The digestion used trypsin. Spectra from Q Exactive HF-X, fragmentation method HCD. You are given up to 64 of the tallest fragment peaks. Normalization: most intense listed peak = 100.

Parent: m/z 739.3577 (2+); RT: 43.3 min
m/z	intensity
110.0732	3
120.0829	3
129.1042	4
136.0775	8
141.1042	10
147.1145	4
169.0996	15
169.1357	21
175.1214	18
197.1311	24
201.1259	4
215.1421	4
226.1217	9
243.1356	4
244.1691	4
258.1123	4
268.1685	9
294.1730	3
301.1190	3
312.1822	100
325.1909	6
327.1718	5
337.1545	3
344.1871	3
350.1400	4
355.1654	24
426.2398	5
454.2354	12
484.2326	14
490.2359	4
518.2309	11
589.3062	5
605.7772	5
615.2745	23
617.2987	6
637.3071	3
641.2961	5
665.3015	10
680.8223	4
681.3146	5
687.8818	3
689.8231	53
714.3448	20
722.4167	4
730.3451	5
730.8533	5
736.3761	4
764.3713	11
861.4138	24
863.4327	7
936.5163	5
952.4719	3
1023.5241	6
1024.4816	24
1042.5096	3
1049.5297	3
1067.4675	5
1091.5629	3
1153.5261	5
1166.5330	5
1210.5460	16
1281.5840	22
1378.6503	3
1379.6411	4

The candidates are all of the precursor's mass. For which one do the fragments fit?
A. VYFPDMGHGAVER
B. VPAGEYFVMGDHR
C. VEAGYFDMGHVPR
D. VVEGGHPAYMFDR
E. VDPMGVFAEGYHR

Answer: B
How many b and y ions does each candidate match? 2 for A, 21 for B, 2 for C, 2 for D and 4 for E.

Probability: 0.99
Assignments:
Imm-H: 110.0732
Imm-F: 120.0829
Imm-Y: 136.0775
int(PA-CO): 141.1042
int(PA): 169.0996
a2: 169.1357
y1: 175.1214
b2: 197.1311
int(PAG): 226.1217
int(AGE): 258.1123
b3: 268.1685
y2-H2O: 294.1730
y2: 312.1822
b4: 325.1909
int(GEY): 350.1400
int(PAGE): 355.1654
a5: 426.2398
b5: 454.2354
y4: 484.2326
int(PAGEY): 518.2309
a6: 589.3062
y10^2: 605.7772
y5: 615.2745
b6: 617.2987
y11^2: 641.2961
int(PAGEYF): 665.3015
y12-H2O^2: 680.8223
y12-NH3^2: 681.3146
y12^2: 689.8231
y6: 714.3448
a7: 736.3761
b7: 764.3713
y7: 861.4138
b8: 863.4327
y8: 1024.4816
y9: 1153.5261
b11: 1166.5330
y10: 1210.5460
y11: 1281.5840
y12: 1378.6503